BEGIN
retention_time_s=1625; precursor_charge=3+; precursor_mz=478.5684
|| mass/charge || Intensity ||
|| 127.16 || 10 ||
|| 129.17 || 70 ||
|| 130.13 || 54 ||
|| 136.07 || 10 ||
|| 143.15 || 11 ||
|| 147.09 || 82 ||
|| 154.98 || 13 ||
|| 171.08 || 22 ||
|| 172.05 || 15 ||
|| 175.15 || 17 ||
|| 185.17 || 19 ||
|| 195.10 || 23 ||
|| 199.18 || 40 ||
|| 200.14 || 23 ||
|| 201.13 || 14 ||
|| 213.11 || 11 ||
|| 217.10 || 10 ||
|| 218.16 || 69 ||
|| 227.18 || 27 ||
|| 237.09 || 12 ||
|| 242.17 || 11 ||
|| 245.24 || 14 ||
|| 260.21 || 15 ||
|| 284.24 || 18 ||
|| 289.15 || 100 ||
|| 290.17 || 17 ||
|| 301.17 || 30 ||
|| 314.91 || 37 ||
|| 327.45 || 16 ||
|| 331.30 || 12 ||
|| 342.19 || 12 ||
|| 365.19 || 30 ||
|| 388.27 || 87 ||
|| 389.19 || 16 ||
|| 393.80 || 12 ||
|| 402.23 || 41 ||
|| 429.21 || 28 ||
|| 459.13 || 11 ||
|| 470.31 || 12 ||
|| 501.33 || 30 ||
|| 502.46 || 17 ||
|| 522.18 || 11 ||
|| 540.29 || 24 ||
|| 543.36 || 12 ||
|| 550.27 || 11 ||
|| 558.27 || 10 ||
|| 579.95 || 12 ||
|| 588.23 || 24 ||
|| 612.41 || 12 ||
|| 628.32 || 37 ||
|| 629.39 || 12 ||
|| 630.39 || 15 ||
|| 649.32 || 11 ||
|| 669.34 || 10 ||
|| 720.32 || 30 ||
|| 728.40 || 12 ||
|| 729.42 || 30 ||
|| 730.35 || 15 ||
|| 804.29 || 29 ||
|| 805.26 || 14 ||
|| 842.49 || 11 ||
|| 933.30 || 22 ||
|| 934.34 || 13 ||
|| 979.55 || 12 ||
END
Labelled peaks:
  129.17 y1-H2O
  136.07 imm(Y)
  147.09 y1
  218.16 y2
  237.09 a2
  289.15 y3
  388.27 y4
  389.19 y4 iso1
  393.80 b7-H2O 2+
  402.23 b3
  459.13 b4
  501.33 y5
  588.23 b5
  630.39 y6
  728.40 y7-NH3
  804.29 b7
  805.26 b7 iso1
  933.30 b8
  934.34 b8 iso1
Likeliest peptide: TYHGETDELVAAK
Match confidence: 99%
Modifications: none; Calculated mass: 1432.6834 Da; Mass error: -0.0 ppm; Share of listed intensity explained: 44%; Bond coverage: 9 of 12; Source protein: Triosephosphate isomerase (tpiA, A0QWW4); Residues: 105-117; Observed mass: 1432.683 Da; Stretches of unproven order: T1-H3, T6-D7

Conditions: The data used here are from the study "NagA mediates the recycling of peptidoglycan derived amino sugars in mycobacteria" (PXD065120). In terms of species, the sample is from Mycolicibacterium smegmatis. The sample: material: whole cells; medium: Middlebrook 7H9; time: mid-exponential phase (OD600 0.8); genotype: nagA deletion mutant. enzyme=trypsin. Analysis was carried out on Orbitrap Fusion. Fragment tolerance: 0.5 m/z.